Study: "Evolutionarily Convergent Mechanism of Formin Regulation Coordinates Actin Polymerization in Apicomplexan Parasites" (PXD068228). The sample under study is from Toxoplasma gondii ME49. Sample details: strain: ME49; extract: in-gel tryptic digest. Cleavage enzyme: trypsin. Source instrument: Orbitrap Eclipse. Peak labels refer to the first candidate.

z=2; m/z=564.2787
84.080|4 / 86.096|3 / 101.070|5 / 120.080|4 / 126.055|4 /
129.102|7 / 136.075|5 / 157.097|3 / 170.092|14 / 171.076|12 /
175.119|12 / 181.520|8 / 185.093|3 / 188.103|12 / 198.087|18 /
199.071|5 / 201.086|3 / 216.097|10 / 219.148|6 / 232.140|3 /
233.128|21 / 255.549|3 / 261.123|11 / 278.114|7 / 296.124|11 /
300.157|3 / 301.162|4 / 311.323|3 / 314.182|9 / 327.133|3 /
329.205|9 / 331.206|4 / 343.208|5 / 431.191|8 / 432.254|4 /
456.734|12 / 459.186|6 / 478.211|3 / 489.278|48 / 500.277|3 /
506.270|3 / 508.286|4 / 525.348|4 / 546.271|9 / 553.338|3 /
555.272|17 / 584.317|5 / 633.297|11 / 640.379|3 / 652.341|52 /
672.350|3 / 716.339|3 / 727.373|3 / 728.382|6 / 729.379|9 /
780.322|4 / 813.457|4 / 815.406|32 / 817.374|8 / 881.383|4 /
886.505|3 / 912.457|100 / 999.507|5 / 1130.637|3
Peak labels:
mz,ion
175.119,y1 +R
232.140,y2 +G
331.206,y3 +V
432.254,y4 +T
489.278,y5 +G
652.341,y6 +Y
815.406,y7 +Y
912.457,y8 +P
456.734,y8^2+
216.097,b2 +QS
314.182,y3-NH3
198.087,b2-H2O
199.071,b2-NH3
296.124,b3-NH3
459.186,b4-NH3
780.322,b7-NH3
101.070,a1
188.103,a2
555.272,prec-H2O^2+
129.102,internal VG-CO
157.097,internal VG
185.093,internal SP
233.128,internal PY-CO
261.123,internal PY
327.133,internal YY
136.075,imm(Y)
Best hit: QSPYYGTVGR, probability 0.99
Mods: none
Explained intensity: 68%
Protein: RNA recognition motif-containing protein (TGME49_265530, A0A125YR63)
Measured neutral mass: 1126.543 Da